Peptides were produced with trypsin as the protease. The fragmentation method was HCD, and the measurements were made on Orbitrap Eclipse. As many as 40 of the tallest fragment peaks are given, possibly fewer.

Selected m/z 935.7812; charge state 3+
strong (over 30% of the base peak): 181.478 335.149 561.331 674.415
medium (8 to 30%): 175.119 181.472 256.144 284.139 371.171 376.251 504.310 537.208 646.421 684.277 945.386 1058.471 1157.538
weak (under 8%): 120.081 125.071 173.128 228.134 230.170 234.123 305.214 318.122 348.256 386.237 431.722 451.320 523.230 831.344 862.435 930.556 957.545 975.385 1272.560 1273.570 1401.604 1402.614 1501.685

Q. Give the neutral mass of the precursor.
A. Neutral mass: 2804.322 Da; formula: (m/z − 1.00728) × 3.

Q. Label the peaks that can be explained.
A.
imm F 120.08
y1 175.12
internal-LN 228.13
internal-PW-CO 256.14
internal-PW 284.14
whole tag 305.21
y2-NH3 318.12
y2 335.15
a1 348.26
internal-PWS 371.17
b1 376.25
b2 504.31
y4 537.21
b3 561.33
a4 646.42
b4 674.42
y5 684.28
y6 831.34
y7 945.39
b6 957.55
y8 1058.47
y9 1157.54
y10 1272.56
y11 1401.60
y11 13C 1402.61

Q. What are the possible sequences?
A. [+304.2071]-AQGLPWSC[+57.0215]TVEDVLNFFSDC[+57.0215]R (0.99)

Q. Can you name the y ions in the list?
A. y1, y2, y4, y5, y6, y7, y8, y9, y10 and y11.

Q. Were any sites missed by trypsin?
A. Missed sites: 0.

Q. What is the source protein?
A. G-rich sequence factor 1 (Grsf1, Q8C5Q4, Mus musculus), residues 153 to 173.

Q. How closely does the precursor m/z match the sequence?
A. m/z calculated: 935.7814. Resulting error: -0.2 ppm.